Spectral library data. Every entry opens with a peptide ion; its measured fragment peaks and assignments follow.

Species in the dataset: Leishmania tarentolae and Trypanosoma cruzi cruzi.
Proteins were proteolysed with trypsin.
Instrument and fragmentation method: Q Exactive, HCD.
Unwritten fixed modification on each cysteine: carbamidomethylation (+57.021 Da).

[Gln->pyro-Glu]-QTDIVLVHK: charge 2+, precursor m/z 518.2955
mz:72.081, y:7, ion:imm. V
mz:74.060, y:3, ion:imm. T
mz:84.045, y:3, ion:a1
mz:84.081, y:7, ion:imm. K-NH3
mz:85.011, y:26
mz:86.097, y:100, ion:imm. L/I
mz:87.007, y:5
mz:88.040, y:7, ion:imm. D
mz:92.017, y:2
mz:97.674, y:2
mz:110.071, y:20, ion:imm. H
mz:129.102, y:7, ion:y1-H2O
mz:130.086, y:6, ion:y1-NH3
mz:134.993, y:6
mz:136.075, y:3
mz:136.989, y:3
mz:140.071, y:3
mz:147.113, y:11, ion:y1
mz:153.004, y:6
mz:154.999, y:3
mz:156.077, y:4
mz:166.061, y:1
mz:175.119, y:2
mz:178.053, y:2
mz:185.091, y:4, ion:a2
mz:185.165, y:4, ion:internal IV-CO
mz:186.124, y:2
mz:195.014, y:7
mz:195.076, y:9, ion:b2-H2O
mz:197.009, y:3
mz:201.123, y:13, ion:internal DI-CO
mz:208.975, y:1
mz:209.139, y:2, ion:internal VH-CO
mz:210.025, y:2
mz:213.087, y:3, ion:b2
mz:213.159, y:4, ion:internal IV
mz:229.118, y:2, ion:internal DI
mz:237.134, y:7, ion:internal VH
mz:244.165, y:2
mz:255.145, y:1
mz:266.161, y:11, ion:y2-H2O
mz:284.172, y:30, ion:y2
mz:299.061, y:2
mz:310.104, y:3, ion:b3-H2O
mz:328.114, y:6, ion:b3
mz:350.217, y:6, ion:internal LVH
mz:365.230, y:1, ion:y3-H2O
mz:383.240, y:12, ion:y3
mz:395.194, y:2
mz:413.203, y:27, ion:a4
mz:421.290, y:2
mz:425.985, y:1
mz:441.199, y:15, ion:b4
mz:449.287, y:5, ion:internal VLVH
mz:467.296, y:2
mz:478.313, y:1, ion:y4-H2O
mz:496.324, y:26, ion:y4
mz:512.270, y:2, ion:a5
mz:540.266, y:8, ion:b5
mz:577.382, y:2
mz:595.393, y:32, ion:y5
mz:653.348, y:3, ion:b6
mz:708.479, y:3, ion:y6
mz:823.502, y:1, ion:y7
Match confidence: very high, 99%

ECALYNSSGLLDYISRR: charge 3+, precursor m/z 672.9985
mz:147.077, y:17
mz:157.133, y:7, ion:internal AL-CO
mz:159.091, y:5
mz:173.092, y:6
mz:175.119, y:22, ion:y1
mz:178.053, y:6
mz:181.060, y:6
mz:185.056, y:3
mz:185.128, y:4, ion:internal AL
mz:199.072, y:8
mz:200.139, y:3
mz:202.082, y:3, ion:internal NS
mz:204.080, y:6, ion:internal CA-CO
mz:210.025, y:8
mz:224.103, y:28
mz:232.074, y:6, ion:internal CA
mz:244.075, y:14
mz:249.160, y:7
mz:252.098, y:25
mz:255.043, y:4
mz:256.092, y:4
mz:262.086, y:7, ion:a2
mz:270.109, y:14
mz:272.070, y:52, ion:b2-H2O
mz:273.049, y:3
mz:276.064, y:3
mz:278.114, y:7, ion:internal YN
mz:290.081, y:26, ion:b2
mz:315.111, y:8
mz:343.107, y:90, ion:b3-H2O
mz:345.105, y:3
mz:345.159, y:5, ion:internal CAL
mz:347.703, y:10, ion:y5++
mz:348.196, y:3
mz:361.118, y:24, ion:b3
mz:401.223, y:4, ion:y3-NH3
mz:428.196, y:10
mz:456.191, y:12, ion:b4-H2O
mz:546.810, y:4, ion:y9++
mz:553.317, y:3
mz:590.327, y:8, ion:y10++
mz:593.245, y:7
mz:633.844, y:20, ion:y11++
mz:677.371, y:4, ion:y5-NH3
mz:682.356, y:13, ion:y12-NH3++
mz:690.866, y:65, ion:y12++
mz:692.306, y:6
mz:694.401, y:27, ion:y5
mz:763.389, y:5, ion:y13-H2O++
mz:763.886, y:12, ion:y13-NH3++
mz:772.398, y:100, ion:y13++
mz:777.880, y:3
mz:792.397, y:6, ion:y6-NH3
mz:820.931, y:3
mz:828.941, y:45, ion:y14++
mz:850.389, y:3
mz:856.445, y:3
mz:864.459, y:50, ion:y15++
mz:905.484, y:7, ion:y7-NH3
mz:944.460, y:3
mz:1075.586, y:4, ion:y9-NH3
mz:1119.521, y:4
mz:1162.612, y:4, ion:y10-NH3
mz:1249.655, y:5, ion:y11-NH3
Match confidence: very high, 99%